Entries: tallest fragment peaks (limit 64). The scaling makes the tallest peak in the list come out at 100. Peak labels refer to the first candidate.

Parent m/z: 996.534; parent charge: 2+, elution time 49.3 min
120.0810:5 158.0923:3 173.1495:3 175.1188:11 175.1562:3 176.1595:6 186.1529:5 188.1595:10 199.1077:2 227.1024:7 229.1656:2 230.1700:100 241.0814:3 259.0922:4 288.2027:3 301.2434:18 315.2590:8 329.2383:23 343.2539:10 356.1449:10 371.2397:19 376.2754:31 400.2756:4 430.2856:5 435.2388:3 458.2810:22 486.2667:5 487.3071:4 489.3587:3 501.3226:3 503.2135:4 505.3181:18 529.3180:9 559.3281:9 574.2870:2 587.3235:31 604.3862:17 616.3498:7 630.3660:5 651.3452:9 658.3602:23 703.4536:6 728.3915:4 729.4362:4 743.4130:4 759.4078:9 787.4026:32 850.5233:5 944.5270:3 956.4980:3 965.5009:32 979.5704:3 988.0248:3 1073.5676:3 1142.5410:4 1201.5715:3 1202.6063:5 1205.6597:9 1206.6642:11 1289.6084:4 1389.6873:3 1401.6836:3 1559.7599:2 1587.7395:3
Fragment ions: 376.28: y1 +K[+229.1629]; 505.32: y2 +E; 604.39: y3 +V; 703.45: y4 +V; 850.52: y5 +F; 979.57: y6 +E; 1205.66: y8 +PE; 329.24: b1 +[+229.1629]-V; 458.28: b2 +E; 587.32: b3 +E; 658.36: b4 +A; 787.40: b5 +E; 1142.54: b8 +PEE; 1289.61: b9 +F; 487.31: y2-H2O; 301.24: a1; 430.29: a2; 559.33: a3; 630.37: a4; 759.41: a5; 988.02: p-NH3^2+; 199.11: int(EP-CO); 227.10: int(EP); 241.08: int(EE-H2O); 259.09: int(EE); 356.14: int(EPE); 503.21: int(PEEF); 120.08: immonium F; 230.17: tag ion; 1206.66: y8 isotope
Matches: {"[+229.1629]-VEEAEPEEFVVEK[+229.1629]": "secure, 99%"}
Chemical formula: C84[13C]8H144N16[15N]2O30
Monoisotopic mass: 1991.0505 Da
Bond coverage: 11 of 12
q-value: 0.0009
Protein: Chromobox protein homolog 3 (Cbx3, P23198)
Organism: Mus musculus
Stretches of unproven order: P6-E7
Likely interfering peptide: [+229.1629]-LGESLSQEELEDM[+15.9949]IR (2+, m/z 997.50): 175.12: y1; 288.20: y2; 400.28: b2; 435.24: y3; 529.32: b3; 616.35: b4; 729.44: b5; 944.53: b7; 1073.57: b8; 1202.61: b9; 1559.76: b12

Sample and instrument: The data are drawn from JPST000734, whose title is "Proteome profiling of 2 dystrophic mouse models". Source species: Mus musculus. Recorded for this sample: strain: C57BL/6 background; material: tibialis anterior muscle; health: mixed: healthy and Duchenne muscular dystrophy models; time: 16 weeks of age; multiplexed genotypes: wild type, mdx, mdx52 (3 mice each); fraction: IEF fraction 14. Enzyme used for proteolysis: trypsin. These are HCD spectra acquired on Q Exactive.